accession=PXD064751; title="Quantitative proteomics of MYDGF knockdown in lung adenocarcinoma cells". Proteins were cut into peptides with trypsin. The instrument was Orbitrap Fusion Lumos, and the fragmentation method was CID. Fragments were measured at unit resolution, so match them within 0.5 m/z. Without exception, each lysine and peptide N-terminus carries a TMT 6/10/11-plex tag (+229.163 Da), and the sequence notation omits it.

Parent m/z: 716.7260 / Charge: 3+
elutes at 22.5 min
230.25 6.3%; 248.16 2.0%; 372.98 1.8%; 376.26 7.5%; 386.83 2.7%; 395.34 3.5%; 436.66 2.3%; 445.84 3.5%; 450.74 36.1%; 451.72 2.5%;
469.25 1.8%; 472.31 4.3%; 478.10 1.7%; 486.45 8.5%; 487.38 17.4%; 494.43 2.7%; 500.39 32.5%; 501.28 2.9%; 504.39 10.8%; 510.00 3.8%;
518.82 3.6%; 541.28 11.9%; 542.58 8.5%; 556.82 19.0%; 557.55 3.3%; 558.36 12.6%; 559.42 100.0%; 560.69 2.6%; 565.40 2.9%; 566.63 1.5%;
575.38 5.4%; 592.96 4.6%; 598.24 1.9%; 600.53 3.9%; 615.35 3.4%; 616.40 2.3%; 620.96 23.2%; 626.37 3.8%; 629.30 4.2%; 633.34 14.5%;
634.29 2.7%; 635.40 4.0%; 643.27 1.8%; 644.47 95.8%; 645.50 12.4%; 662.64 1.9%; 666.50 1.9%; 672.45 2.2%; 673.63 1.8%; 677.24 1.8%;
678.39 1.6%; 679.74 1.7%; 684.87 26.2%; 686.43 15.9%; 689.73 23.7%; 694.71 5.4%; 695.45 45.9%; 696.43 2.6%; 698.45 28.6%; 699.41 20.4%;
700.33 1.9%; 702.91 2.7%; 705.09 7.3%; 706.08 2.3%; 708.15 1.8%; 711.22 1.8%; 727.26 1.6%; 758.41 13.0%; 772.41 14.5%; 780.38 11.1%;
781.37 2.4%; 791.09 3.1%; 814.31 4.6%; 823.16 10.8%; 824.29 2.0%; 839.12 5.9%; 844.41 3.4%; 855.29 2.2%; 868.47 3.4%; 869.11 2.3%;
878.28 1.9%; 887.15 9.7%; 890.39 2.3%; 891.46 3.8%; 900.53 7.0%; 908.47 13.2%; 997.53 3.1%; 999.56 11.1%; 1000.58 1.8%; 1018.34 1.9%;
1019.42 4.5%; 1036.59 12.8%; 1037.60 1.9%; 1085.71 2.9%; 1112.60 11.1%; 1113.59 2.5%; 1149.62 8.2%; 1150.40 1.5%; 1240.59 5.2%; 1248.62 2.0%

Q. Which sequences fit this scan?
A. LEYHQVIQQM[Oxidation]EQK
Confidence: 0.99

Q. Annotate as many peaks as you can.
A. y1 376.26 | b4^2 386.83 | b5^2 450.74 | b2 472.31 | y2-NH3 487.38 | b6^2 500.39 | y2 504.39 | y6^2 518.82 | b7^2 556.82 | y7^2 575.38 | y3-H2O 615.35 | b8^2 620.96 | y3 633.34 | y3 isotope 634.29 | b3 635.40 | b9^2 684.87 | b10^2 758.41 | b4 772.41 | y4 780.38 | y4 isotope 781.37 | b11^2 823.16 | y11^2 839.12 | b12^2 887.15 | y5-NH3 891.46 | b5 900.53 | y5 908.47 | b6 999.56 | b6 isotope 1000.58 | y6 1036.59 | y6 isotope 1037.60 | b7 1112.60 | b7 isotope 1113.59 | y7 1149.62 | b8 1240.59

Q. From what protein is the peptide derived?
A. Nucleobindin-2 (NUCB2, P80303), residues 387 to 399.